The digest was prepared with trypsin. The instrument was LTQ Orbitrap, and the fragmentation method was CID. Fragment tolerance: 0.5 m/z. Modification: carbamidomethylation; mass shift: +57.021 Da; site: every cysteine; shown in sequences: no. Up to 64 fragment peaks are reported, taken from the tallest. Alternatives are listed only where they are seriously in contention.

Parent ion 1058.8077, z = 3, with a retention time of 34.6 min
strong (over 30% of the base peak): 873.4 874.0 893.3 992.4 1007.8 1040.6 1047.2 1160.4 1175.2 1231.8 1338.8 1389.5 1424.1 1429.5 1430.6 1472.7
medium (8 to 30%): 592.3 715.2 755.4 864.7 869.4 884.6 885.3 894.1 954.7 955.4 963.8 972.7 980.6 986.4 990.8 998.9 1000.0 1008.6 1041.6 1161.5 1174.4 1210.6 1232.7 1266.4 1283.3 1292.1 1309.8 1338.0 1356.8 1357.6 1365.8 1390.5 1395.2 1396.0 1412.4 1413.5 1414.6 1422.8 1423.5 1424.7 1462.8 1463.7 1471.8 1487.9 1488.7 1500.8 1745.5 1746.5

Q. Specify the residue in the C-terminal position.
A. R = arginine.

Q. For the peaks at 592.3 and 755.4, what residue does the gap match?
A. The spacing of 163.1 matches tyrosine (Y), whose residue mass is 163.1.

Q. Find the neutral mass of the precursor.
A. With 1.00728 as the proton mass, (m/z − 1.00728) × 3 = 3173.401 Da.

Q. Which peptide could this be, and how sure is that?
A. AEQGNGGVNGRPEYPCVGTACMNYFNVGR
Confidence in the match: very high

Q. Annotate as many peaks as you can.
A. 592.3 y5 | 715.2 b14 2+ | 755.4 y6 | 869.4 y7 | 873.4 y15 2+ | 893.3 b17 2+ | 954.7 y16 2+ | 972.7 b19 2+ | 992.4 y27 3+ | 998.9 b20-H2O 2+ | 1007.8 b20 2+ | 1040.6 b11 | 1041.6 b11 isotope | 1160.4 y9 | 1161.5 y9 isotope | 1174.4 y20 2+ | 1210.6 b23 2+ | 1231.8 y21 2+ | 1266.4 b13 | 1292.1 b24 2+ | 1309.8 y23 2+ | 1338.0 y24 2+ | 1365.8 b25 2+ | 1389.5 y12 | 1390.5 y12 isotope | 1395.2 y25 2+ | 1422.8 b26 2+ | 1423.5 y26 2+ | 1429.5 b14 | 1430.6 b14 isotope | 1487.9 y27 2+ | 1500.8 b28 2+ | 1745.5 y15 | 1746.5 y15 isotope

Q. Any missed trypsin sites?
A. The peptide contains none.

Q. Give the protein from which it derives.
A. Phosphoglucomutase/phosphomannomutase alpha/beta/alpha domain I (Amuc_0155, B2ULV5), residues 87 to 115.

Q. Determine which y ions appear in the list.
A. y5, y6, y7, y9, y12, y15, y16, y20, y21, y23, y24, y25, y26 and y27.